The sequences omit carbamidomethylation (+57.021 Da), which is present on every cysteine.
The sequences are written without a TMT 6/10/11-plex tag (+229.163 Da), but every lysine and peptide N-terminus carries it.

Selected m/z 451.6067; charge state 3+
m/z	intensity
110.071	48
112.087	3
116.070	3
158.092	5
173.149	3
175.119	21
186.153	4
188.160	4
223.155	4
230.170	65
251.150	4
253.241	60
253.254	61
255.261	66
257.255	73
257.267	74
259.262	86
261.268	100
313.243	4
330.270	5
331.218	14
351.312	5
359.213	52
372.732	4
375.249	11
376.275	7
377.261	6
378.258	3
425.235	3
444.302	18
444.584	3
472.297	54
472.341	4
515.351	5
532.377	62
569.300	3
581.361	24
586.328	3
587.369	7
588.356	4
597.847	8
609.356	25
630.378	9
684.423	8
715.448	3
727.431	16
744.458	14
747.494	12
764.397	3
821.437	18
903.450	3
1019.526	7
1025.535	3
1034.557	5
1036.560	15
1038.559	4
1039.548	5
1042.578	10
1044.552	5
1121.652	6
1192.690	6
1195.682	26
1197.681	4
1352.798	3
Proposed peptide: ELHPDKR
How sure: firm, 98%
Other candidates: none found
Mods: only the fixed ones
Formula: C54[13C]8H103N15[15N]2O16
Calculated mass: 1351.7978 Da
Share of listed intensity explained: 38%
Backbone bonds with an ion: 5 of 6
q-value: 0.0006
Protein match: DnaJ homolog subfamily B member 11 (MGAL_10B002755, A0A8B6DP55)
Protein's organism: Mytilus galloprovincialis
Annotated peaks:
110.071	48	imm. H
112.087	3	imm. R-NH3
116.070	3	unassigned
158.092	5	y(1)-NH3+
173.149	3	unassigned
175.119	21	y(1)+
186.153	4	unassigned
188.160	4	unassigned
223.155	4	unassigned
230.170	65	tag ion
251.150	4	unassigned
253.241	60	unassigned
253.254	61	unassigned
255.261	66	unassigned
257.255	73	unassigned
257.267	74	unassigned
259.262	86	unassigned
261.268	100	unassigned
313.243	4	unassigned
330.270	5	unassigned
331.218	14	a(1)+
351.312	5	unassigned
359.213	52	b(1)+
372.732	4	y(4)++
375.249	11	unassigned
376.275	7	unassigned
377.261	6	unassigned
378.258	3	unassigned
425.235	3	unassigned
444.302	18	a(2)+
444.584	3	unassigned
472.297	54	b(2)+
472.341	4	unassigned
515.351	5	y(2)-NH3+
532.377	62	y(2)+
569.300	3	unassigned
581.361	24	a(3)+
586.328	3	unassigned
587.369	7	unassigned
588.356	4	unassigned
597.847	8	unassigned
609.356	25	b(3)+
630.378	9	y(3)-NH3+
684.423	8	unassigned
715.448	3	unassigned
727.431	16	y(4)-NH3+
744.458	14	y(4)+
747.494	12	unassigned
764.397	3	unassigned
821.437	18	b(5)+
903.450	3	unassigned
1019.526	7	unassigned
1025.535	3	unassigned
1034.557	5	unassigned
1036.560	15	unassigned
1038.559	4	unassigned
1039.548	5	unassigned
1042.578	10	unassigned
1044.552	5	unassigned
1121.652	6	unassigned
1192.690	6	unassigned
1195.682	26	unassigned
1197.681	4	unassigned
1352.798	3	parent+

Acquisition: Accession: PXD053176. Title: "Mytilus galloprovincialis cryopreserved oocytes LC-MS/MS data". The sample material stems from Mytilus galloprovincialis. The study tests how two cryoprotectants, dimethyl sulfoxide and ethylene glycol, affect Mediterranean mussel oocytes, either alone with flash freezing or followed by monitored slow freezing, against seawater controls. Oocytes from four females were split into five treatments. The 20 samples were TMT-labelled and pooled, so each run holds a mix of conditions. The sample: material: oocytes; multiplexed conditions: seawater control, DMSO 1.5 M, ethylene glycol 1.5 M, each cryoprotectant with flash freezing or monitored slow freezing; fraction: 4. The protein sample was treated with trypsin for digestion. Spectrometer: LTQ Orbitrap Elite.